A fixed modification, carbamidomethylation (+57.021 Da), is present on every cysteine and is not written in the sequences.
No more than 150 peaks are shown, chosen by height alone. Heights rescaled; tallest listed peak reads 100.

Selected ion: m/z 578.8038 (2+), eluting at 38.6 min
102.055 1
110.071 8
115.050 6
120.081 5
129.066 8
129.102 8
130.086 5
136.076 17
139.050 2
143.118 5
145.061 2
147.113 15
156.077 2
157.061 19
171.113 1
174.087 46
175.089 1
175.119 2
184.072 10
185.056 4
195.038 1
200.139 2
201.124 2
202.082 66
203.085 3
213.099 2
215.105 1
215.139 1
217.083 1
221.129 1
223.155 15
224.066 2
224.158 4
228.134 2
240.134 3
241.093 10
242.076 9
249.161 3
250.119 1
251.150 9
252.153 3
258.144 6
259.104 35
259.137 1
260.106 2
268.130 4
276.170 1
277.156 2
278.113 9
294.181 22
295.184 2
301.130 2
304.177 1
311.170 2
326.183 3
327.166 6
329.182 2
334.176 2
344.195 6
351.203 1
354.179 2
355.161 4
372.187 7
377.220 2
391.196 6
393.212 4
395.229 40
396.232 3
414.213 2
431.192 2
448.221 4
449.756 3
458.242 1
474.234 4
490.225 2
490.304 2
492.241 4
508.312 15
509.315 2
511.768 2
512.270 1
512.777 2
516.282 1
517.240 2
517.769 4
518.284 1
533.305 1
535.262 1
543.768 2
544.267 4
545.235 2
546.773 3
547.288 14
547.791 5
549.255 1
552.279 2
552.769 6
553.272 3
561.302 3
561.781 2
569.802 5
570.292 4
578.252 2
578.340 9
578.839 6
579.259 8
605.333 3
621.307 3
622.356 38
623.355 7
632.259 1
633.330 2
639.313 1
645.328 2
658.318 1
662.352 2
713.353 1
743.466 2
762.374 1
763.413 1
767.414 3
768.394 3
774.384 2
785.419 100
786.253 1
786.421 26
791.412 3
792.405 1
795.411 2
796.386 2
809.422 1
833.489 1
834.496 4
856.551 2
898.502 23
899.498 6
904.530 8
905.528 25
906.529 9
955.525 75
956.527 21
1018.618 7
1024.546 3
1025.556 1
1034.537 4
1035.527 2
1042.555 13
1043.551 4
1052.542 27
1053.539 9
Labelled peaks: 120.08 [imm(F)]; 129.10 [y(1)-H2O+]; 130.09 [y(1)-NH3+]; 136.08 [imm(Y)]; 143.12 [GL-CO internal]; 145.06 [SG internal]; 147.11 [y(1)+]; 171.11 [GL internal]; 174.09 [a(2)+]; 175.09 [a(2)+ isotope]; 184.07 [b(2)-H2O+]; 185.06 [b(2)-NH3+]; 200.14 [NI-CO internal]; 202.08 [b(2)+]; 203.09 [b(2)+ isotope]; 215.14 [IT internal]; 228.13 [NI internal]; 240.13 [SGL-H2O internal]; 241.09 [b(3)-H2O+]; 242.08 [b(3)-NH3+]; 250.12 [YN-CO internal]; 258.14 [SGL internal]; 259.10 [b(3)+]; 260.11 [b(3)+ isotope]; 276.17 [y(2)-H2O+]; 277.16 [y(2)-NH3+]; 278.11 [YN internal]; 294.18 [y(2)+]; 295.18 [y(2)+ isotope]; 311.17 [NIT-H2O internal]; 329.18 [NIT internal]; 334.18 [GLY internal]; 344.20 [a(4)+]; 354.18 [b(4)-H2O+]; 355.16 [b(4)-NH3+]; 372.19 [b(4)+]; 377.22 [y(3)-H2O+]; 391.20 [LYN internal]; 393.21 [y(6)++]; 395.23 [y(3)+]; 396.23 [y(3)+ isotope]; 448.22 [GLYN internal]; 449.76 [y(7)++]; 490.30 [y(4)-H2O+]; 508.31 [y(4)+]; 509.32 [y(4)+ isotope]; 517.24 [b(5)-H2O+]; 569.80 [prec-H2O++]; 570.29 [prec-NH3++]; 605.33 [y(5)-NH3+]; 622.36 [y(5)+]; 623.36 [y(5)+ isotope]; 762.37 [b(7)+]; 767.41 [y(6)-H2O+]; 768.39 [y(6)-NH3+]; 785.42 [y(6)+]; 786.42 [y(6)+ isotope]; 898.50 [y(7)+]; 899.50 [y(7)+ isotope]; 955.53 [y(8)+]; 956.53 [y(8)+ isotope]; 1024.55 [y(9)-H2O+]; 1025.56 [y(9)-H2O+ isotope]; 1042.56 [y(9)+]; 1043.55 [y(9)+ isotope]
Sequence: NSGLYNITFK
P(correct): 99%
Monoisotopic mass: 1155.5924 Da
Mass error: +0.5 ppm
Matched intensity: 69%
Cleavages seen: 9 of 9
Residues the ladder does not order: none

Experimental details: Recorded for this sample: run type: standard. Note that fragmentation was by HCD. Material: synthetic peptides.